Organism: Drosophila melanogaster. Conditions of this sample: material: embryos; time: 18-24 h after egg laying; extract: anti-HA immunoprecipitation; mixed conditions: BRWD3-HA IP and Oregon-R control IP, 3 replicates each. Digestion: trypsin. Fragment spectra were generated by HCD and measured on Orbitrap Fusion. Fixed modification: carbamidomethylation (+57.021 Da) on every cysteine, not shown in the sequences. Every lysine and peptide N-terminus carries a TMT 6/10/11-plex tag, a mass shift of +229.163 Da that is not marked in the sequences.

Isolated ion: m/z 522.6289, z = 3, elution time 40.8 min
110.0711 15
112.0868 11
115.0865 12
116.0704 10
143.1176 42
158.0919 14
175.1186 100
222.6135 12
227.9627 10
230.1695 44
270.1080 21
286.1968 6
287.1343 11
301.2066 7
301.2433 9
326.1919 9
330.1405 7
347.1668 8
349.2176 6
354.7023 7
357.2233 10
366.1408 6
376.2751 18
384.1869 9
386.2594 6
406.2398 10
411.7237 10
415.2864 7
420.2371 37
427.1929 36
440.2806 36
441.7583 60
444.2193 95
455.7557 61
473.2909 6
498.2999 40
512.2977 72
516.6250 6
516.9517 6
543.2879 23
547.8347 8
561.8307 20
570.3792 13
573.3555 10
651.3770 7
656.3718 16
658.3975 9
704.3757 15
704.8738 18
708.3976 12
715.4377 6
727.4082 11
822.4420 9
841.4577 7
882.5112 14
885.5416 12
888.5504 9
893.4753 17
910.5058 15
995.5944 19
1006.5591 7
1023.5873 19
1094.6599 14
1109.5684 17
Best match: ARPNGNALVPGDR
Assignment confidence: near certain, 99%
Calculated monoisotopic mass: 1564.8637 Da
Precursor mass error: +0.8 ppm
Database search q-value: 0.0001
Measured neutral mass: 1564.865 Da
Order not fixed by the main ion series: P3-G5, G11-D12
Identified fragments:
110.0711 15 unassigned
112.0868 11 imm R-NH3
115.0865 12 unassigned
116.0704 10 unassigned
143.1176 42 unassigned
158.0919 14 y1-NH3
175.1186 100 y1
222.6135 12 y4^2+
227.9627 10 unassigned
230.1695 44 whole tag
270.1080 21 int(PGD)
286.1968 6 unassigned
287.1343 11 unassigned
301.2066 7 b1
301.2433 9 unassigned
326.1919 9 b4-NH3^2+
330.1405 7 y3-NH3
347.1668 8 y3
349.2176 6 unassigned
354.7023 7 b5-NH3^2+
357.2233 10 unassigned
366.1408 6 unassigned
376.2751 18 unassigned
384.1869 9 unassigned
386.2594 6 unassigned
406.2398 10 unassigned
411.7237 10 b6-NH3^2+
415.2864 7 unassigned
420.2371 37 b6^2+
427.1929 36 y4-NH3
440.2806 36 b2-NH3
441.7583 60 unassigned
444.2193 95 y4
455.7557 61 b7^2+
473.2909 6 unassigned
498.2999 40 unassigned
512.2977 72 b8^2+
516.6250 6 precursor-H2O^3+
516.9517 6 precursor-NH3^3+
543.2879 23 y5
547.8347 8 unassigned
561.8307 20 b9^2+
570.3792 13 unassigned
573.3555 10 unassigned
651.3770 7 b4-NH3
656.3718 16 y6
658.3975 9 unassigned
704.3757 15 unassigned
704.8738 18 unassigned
708.3976 12 b5-NH3
715.4377 6 unassigned
727.4082 11 y7
822.4420 9 b6-NH3
841.4577 7 y8
882.5112 14 a7
885.5416 12 unassigned
888.5504 9 unassigned
893.4753 17 b7-NH3
910.5058 15 b7
995.5944 19 a8
1006.5591 7 b8-NH3
1023.5873 19 b8
1094.6599 14 unassigned
1109.5684 17 y11